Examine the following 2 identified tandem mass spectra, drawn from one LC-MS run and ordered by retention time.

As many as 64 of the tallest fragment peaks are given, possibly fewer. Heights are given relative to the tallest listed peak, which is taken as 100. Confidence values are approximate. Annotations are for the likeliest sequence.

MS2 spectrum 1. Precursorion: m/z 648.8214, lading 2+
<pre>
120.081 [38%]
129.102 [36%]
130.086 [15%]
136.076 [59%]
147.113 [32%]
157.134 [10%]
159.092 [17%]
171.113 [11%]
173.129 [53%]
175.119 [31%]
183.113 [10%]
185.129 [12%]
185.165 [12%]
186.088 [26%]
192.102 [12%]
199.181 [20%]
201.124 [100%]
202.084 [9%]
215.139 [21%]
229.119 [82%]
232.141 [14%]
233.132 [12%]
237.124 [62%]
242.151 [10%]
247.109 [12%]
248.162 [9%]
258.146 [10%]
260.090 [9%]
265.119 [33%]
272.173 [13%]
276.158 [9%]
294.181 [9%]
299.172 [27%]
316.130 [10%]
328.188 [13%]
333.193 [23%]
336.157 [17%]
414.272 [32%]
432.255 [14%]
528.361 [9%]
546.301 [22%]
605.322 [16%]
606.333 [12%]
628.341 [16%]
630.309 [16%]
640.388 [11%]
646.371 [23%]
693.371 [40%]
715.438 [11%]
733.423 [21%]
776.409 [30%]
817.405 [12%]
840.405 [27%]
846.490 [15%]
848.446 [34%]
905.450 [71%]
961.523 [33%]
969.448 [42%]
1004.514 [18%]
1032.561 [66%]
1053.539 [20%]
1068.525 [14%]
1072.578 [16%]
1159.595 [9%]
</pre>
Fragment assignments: 120.081 F immonium, 175.119 y1, 201.124 a2, 229.119 b2, 232.141 y2, 258.146 SLG internal, 328.188 b3, 432.255 y4, 546.301 y5, 693.371 y6, 776.409 y7-CH4SO, 840.405 y7, 905.450 y8-CH4SO, 969.448 y8, 1004.514 y9-CH4SO, 1068.525 y9
Assignment: DLVEM(ox)FNSLGR
Chance of being right: 0.99
Also possible: -
Molecular formula: C55H89N15O19S
Share of listed intensity explained: 37%
Backbone bonds with an ion: 8 of 10
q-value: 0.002

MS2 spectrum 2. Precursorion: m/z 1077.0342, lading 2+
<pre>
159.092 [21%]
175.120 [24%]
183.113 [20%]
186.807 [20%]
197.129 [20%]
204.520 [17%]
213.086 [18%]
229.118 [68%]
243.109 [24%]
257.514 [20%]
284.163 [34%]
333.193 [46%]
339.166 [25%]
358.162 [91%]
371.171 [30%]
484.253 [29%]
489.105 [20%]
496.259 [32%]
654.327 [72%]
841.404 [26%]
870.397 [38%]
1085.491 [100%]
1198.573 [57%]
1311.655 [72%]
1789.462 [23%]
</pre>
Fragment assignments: 159.092 W immonium, 229.118 b2, 243.109 NQ internal, 333.193 y2, 358.162 b3, 371.171 NQQ internal, 484.253 LNQQ internal, 496.259 y3, 654.327 y5, 841.404 b7, 870.397 y7, 1085.491 y9, 1198.573 y10, 1311.655 y11
Assignment: IDELNQQLISQTDGTYWK via the M+1 peak
Chance of being right: 0.95
Also possible: -
Molecular formula: C95H146N24O33
Share of listed intensity explained: 74%
Backbone bonds with an ion: 9 of 17
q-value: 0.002

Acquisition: The enzyme used for digestion was trypsin. Data acquired on Orbitrap Fusion Lumos.